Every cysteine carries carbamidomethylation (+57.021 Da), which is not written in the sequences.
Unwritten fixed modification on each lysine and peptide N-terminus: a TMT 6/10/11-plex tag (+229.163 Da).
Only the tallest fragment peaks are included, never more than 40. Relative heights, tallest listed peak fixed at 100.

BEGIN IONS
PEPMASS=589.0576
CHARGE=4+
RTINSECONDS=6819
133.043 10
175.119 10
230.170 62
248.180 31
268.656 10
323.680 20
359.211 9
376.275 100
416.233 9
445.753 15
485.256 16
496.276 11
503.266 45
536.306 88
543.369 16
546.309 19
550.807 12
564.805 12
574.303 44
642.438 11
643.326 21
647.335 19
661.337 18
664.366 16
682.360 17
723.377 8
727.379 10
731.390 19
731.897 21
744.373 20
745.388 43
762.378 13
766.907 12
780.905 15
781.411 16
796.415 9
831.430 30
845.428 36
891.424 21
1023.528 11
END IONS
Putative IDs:
1. EGSASTEVLRTEAEQCK (prob. 99%)
Elemental formula: C91[13C]8H167N25[15N]2O36S
Cleavages seen: 13 of 16
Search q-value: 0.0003
Protein's organism: Homo sapiens
Observed mass: 2352.201 Da
Peak assignments: y1 (376.275), y2 (536.306), intact tag (230.170), b3 (503.266), b4 (574.303), b12^2 (745.388), b14^2 (845.428), b7 (891.424), y10^2 (731.897), b5-18 (643.326), b6-18 (744.373), a4 (546.309), y3-17 (647.335), b5 (661.337), y9^2 (682.360), b13^2 isotope (781.411), b3-18 (485.256), y3 (664.366), b13^2 (780.905), b6 (762.378), y2^2 (268.656), Imm-C(cam) (133.043), b2 (416.233), b1 (359.211), y11^2 (796.415), y10-17^2 (723.377)

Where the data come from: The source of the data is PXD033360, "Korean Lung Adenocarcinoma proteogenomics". Biological source: Homo sapiens. Sample details: material: lung tissue; clinical group: never-smoker lung adenocarcinoma without EGFR or ALK alteration; extract: tryptic peptides, high-pH reversed-phase fraction, global proteome; fraction: 15. The proteins were cleaved with trypsin. Fragmentation by HCD; spectra measured on Q Exactive.